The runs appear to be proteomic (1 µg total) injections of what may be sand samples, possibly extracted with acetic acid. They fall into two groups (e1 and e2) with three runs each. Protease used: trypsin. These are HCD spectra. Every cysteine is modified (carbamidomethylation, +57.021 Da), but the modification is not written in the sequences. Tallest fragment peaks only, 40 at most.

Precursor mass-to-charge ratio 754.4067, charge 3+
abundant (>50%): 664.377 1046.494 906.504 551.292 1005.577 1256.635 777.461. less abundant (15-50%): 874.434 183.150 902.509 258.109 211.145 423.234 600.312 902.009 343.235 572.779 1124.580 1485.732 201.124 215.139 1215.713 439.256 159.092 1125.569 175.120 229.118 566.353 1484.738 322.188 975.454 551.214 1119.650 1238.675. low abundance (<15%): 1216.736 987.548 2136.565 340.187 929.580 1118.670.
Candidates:
1. TTLFHPDYAPLVELLQTFR | 0.98
Modified residues: none
Calculated monoisotopic mass: 2260.1892 Da
Explained intensity: 72%
Bonds covered: 12 of 18
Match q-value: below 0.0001
Observed mass: 2260.198 Da
What each peak is: 175.120 [y1]; 183.150 [int. PL-CO]; 201.124 [int. VE-CO]; 211.145 [int. PL]; 215.139 [int. TL]; 229.118 [int. VE]; 322.188 [y2]; 340.187 [b6-H2O 2+]; 423.234 [y3]; 439.256 [int. PLVE]; 551.292 [y4]; 600.312 [b5]; 664.377 [y5]; 777.461 [y6]; 906.504 [y7]; 975.454 [b8]; 987.548 [y8-H2O]; 1005.577 [y8]; 1046.494 [b9]; 1118.670 [y9]; 1215.713 [y10]; 1256.635 [b11]; 1484.738 [b13]; 1485.732 [b13 isotope]